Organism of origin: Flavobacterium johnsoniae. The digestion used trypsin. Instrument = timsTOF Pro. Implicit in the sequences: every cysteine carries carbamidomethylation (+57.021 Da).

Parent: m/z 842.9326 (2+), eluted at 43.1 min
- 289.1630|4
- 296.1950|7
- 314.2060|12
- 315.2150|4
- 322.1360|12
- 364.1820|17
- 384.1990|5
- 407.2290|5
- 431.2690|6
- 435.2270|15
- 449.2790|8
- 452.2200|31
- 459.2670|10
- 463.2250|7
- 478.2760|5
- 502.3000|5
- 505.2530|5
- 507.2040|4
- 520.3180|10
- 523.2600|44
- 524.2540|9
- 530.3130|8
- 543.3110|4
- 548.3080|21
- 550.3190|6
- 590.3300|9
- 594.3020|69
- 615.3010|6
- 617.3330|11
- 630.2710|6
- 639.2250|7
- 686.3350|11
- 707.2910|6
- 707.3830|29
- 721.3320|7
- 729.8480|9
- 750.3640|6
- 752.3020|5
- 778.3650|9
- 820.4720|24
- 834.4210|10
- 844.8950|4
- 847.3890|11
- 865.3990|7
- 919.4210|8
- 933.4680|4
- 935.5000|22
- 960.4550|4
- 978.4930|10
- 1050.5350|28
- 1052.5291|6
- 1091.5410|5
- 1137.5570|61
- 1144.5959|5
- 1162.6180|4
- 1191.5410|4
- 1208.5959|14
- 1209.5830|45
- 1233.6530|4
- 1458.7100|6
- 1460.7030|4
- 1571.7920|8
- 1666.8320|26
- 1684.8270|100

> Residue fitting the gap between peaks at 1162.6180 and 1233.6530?
They sit 71.0350 apart, and that matches alanine (A) (residue mass 71.0371).

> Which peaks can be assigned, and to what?
289.16 is y(2), 452.22 is y(3), 523.26 is y(4), 594.30 is y(5), 707.38 is y(6), 820.47 is y(7), 935.50 is y(8), 1050.54 is y(9), 1137.56 is y(10), 1208.60 is y(11), 686.34 is y(12)(2+), 1458.71 is y(13), 729.85 is y(13)(2+), 1571.79 is y(14), 314.21 is b(3), 548.31 is b(5), 750.36 is b(7), 865.40 is b(8), 978.49 is b(9), 1091.54 is b(10), 1162.62 is b(11), 1233.65 is b(12), 505.25 is y(4)-H2O, 1191.54 is y(11)-NH3, 721.33 is y(13)-NH3(2+), 296.20 is b(3)-H2O, 459.27 is b(4)-H2O, 617.33 is b(6)-H2O, 847.39 is b(8)-H2O, 960.46 is b(9)-H2O, 1144.60 is b(11)-H2O, 520.32 is a(5), 834.42 is precursor-NH3(2+), 435.23 is LSYA internal

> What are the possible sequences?
  LLSYASDDLLAAYNR [0.99]

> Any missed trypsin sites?
No site was missed.

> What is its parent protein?
RagB/SusD domain protein (Fjoh_4672, A5FAV5), residues 278 to 292.